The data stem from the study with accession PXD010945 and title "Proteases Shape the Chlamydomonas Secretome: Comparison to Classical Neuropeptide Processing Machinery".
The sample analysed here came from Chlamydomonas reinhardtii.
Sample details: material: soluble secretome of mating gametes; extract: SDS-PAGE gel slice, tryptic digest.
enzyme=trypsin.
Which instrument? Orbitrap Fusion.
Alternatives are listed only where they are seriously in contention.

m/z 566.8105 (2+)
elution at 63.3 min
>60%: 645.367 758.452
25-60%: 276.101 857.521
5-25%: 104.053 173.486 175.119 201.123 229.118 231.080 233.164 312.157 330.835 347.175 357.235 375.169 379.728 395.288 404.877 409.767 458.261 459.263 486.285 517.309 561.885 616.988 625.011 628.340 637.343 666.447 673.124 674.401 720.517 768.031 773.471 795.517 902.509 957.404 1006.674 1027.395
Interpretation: SGMVIQTLQR
Estimated confidence: 99%
PTMs: none; Theoretical neutral mass: 1131.6070 Da; Intensity explained: 55%; Organism: Chlamydomonas reinhardtii; Neutral mass: 1131.606 Da; Stretches of unproven order: S1-M3, T7-Q9
Peak annotations:
| m/z | ion |
|---|---|
| 104.05 | immonium M |
| 175.12 | y1+ |
| 276.10 | b3+ |
| 347.18 | a4+ |
| 375.17 | b4+ |
| 379.73 | y6++ |
| 517.31 | y4+ |
| 628.34 | y5-NH3+ |
| 645.37 | y5+ |
| 758.45 | y6+ |
| 857.52 | y7+ |